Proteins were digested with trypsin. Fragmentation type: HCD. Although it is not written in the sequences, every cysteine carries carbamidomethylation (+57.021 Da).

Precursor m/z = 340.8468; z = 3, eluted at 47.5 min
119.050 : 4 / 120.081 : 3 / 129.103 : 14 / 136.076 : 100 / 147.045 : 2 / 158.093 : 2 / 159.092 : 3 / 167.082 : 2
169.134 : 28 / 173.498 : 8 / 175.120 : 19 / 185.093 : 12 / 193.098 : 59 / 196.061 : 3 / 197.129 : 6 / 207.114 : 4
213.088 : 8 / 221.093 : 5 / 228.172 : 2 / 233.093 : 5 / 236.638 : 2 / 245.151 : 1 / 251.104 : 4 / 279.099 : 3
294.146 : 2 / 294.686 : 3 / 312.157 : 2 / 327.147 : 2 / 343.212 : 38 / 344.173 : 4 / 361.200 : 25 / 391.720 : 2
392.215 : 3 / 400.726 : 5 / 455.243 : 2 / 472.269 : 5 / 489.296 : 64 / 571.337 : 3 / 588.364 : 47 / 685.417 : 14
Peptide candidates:
1) GYDPVKWR (99%)
Chemical formula: C48H69N13O12; Monoisotopic mass: 1019.5189 Da; Precursor error: -0.3 ppm; Observed mass: 1019.519 Da
Fragment matches: 136.076: immonium Y, 489.296: y3+, 193.098: a2+, 588.364: y4+, 343.212: y5++, 169.134: internal-PV-CO, 361.200: y2+, 175.120: y1+, 685.417: y5+, 185.093: internal-DP-CO, 213.088: internal-DP, 197.129: internal-PV, 400.726: y6++, 472.269: y3-NH3+, 221.093: b2+, 344.173: y2-NH3+, 251.104: internal-YD-CO, 279.099: internal-YD, 392.215: y6-NH3++, 159.092: immonium W, 571.337: y4-NH3+, 294.686: y4++, 236.638: y3-NH3++, 312.157: internal-DPV, 391.720: y6-H2O++, 158.093: y1-NH3+, 228.172: internal-VK, 245.151: y3++